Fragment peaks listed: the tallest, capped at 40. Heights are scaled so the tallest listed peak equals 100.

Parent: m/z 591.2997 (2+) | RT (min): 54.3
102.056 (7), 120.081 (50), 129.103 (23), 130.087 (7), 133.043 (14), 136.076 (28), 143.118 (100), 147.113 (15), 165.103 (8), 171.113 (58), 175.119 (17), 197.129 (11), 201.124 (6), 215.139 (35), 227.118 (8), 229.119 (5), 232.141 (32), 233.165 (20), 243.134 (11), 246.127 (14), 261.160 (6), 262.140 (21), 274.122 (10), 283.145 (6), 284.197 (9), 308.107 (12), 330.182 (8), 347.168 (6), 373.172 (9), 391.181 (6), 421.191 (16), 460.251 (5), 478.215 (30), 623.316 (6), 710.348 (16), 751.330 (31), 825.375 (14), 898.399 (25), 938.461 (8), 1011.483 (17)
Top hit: AVLFC[Carbamidomethyl]LSEDK
Assignment confidence: very strong
Modified residues: carbamidomethylation on C5 | Chemical formula: C52H84N12O17S | Monoisotopic mass: 1180.5798 Da | Precursor mass error: +4.3 ppm | Share of listed intensity explained: 69% | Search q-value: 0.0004 | Organism: Equus caballus | Neutral mass: 1180.585 Da | Order taken from the database: A1-V2, C5-L6
Fragment ions: 102.056: immonium E, 120.081: immonium F, 129.103: y1-18, 130.087: y1-17, 133.043: immonium C(cam), 143.118: a2, 147.113: y1, 171.113: b2, 201.124: internal-LS, 233.165: internal-LF-28, 246.127: internal-C[Carbamidomethyl]L-28, 261.160: internal-LF, 262.140: y2, 274.122: internal-C[Carbamidomethyl]L, 284.197: b3, 308.107: internal-FC[Carbamidomethyl], 373.172: y3-18, 391.181: y3, 421.191: internal-LFC[Carbamidomethyl], 478.215: y4, 751.330: y6, 898.399: y7, 1011.483: y8
Looks chimeric with: ELLDSYIDGR, 2+, precursor 590.80. Ions: 175.119: y1, 232.141: y2, 243.134: b2, 347.168: y3, 460.251: y4, 623.316: y5, 710.348: y6, 825.375: y7, 938.461: y8

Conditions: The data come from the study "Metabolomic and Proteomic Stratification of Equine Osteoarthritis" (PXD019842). The sample analysed here came from Equus caballus. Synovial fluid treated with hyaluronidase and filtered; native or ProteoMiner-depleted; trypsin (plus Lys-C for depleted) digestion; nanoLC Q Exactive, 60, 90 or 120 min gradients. Proteolysis was carried out with trypsin. Mass spectrometer: Q Exactive.